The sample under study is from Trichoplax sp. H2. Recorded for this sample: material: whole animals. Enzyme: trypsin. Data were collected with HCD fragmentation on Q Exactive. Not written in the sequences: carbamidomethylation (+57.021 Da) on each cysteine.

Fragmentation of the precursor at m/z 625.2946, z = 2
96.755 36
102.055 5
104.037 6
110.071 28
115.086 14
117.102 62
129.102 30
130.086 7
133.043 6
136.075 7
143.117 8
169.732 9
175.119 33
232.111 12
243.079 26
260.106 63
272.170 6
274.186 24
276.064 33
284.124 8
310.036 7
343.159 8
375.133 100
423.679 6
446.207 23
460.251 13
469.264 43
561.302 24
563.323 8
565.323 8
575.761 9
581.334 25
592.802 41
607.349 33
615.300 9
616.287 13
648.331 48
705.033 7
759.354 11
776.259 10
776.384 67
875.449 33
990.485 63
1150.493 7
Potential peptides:
#1 VCDVQSTGEVR (0.99)
PTMs: only the fixed ones
Monoisotopic mass: 1248.5769 Da
Intensity explained: 53%
Residues whose order the peaks leave open: G8-E9
Annotated peaks: 102.055 E immonium, 133.043 C(cam) immonium, 175.119 y(1), 232.111 a(2), 260.106 b(2), 274.186 y(2), 276.064 internal CD, 343.159 internal DVQ, 375.133 b(3), 460.251 y(4), 561.302 y(5), 575.761 y(10)++, 616.287 precursor-H2O++, 648.331 y(6), 776.384 y(7), 875.449 y(8), 990.485 y(9)